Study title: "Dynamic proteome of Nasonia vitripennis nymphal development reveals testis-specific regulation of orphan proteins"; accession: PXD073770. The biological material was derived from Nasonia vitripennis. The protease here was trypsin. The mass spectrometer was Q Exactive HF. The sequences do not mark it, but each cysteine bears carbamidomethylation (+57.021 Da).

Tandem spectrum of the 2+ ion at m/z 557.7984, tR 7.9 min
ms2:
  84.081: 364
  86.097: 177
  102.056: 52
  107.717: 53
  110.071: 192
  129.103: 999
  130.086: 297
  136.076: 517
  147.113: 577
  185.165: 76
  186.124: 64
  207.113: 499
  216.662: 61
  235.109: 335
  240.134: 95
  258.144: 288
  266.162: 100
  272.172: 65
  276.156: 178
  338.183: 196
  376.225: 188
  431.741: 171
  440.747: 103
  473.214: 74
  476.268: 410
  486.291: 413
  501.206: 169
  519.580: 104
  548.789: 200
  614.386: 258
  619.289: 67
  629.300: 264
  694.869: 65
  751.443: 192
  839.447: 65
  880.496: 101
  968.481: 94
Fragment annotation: {"y1 +K": 147.113, "y2 +E": 276.156, "y4 +PI": 486.291, "y5 +K": 614.386, "y6 +H": 751.443, "y6(2+)": 376.225, "y7 +E": 880.496, "y7(2+)": 440.747, "y8(2+) +A": 476.268, "b2 +YA": 235.109, "b4 +EH": 501.206, "b5 +K": 629.300, "b7 +PI": 839.447, "b8 +E": 968.481, "y1-H2O": 129.103, "y1-NH3": 130.086, "y2-H2O": 258.144, "y7-H2O(2+)": 431.741, "a2": 207.113, "a4": 473.214, "precursor-H2O(2+)": 548.789, "HK internal": 266.162, "K-NH3 immonium": 84.081, "L/I immonium": 86.097, "E immonium": 102.056, "H immonium": 110.071, "Y immonium": 136.076}
Match: YAEHKPIEK, 99%
PTMs: none
Bonds covered: 7 of 8
Source protein: Elongation factor G, mitochondrial (100119401, A0A7M7G4M5)
Location: 37-45
Species: Nasonia vitripennis
Precursor neutral mass: 1113.582 Da
Order not shown by the fragments: P6-I7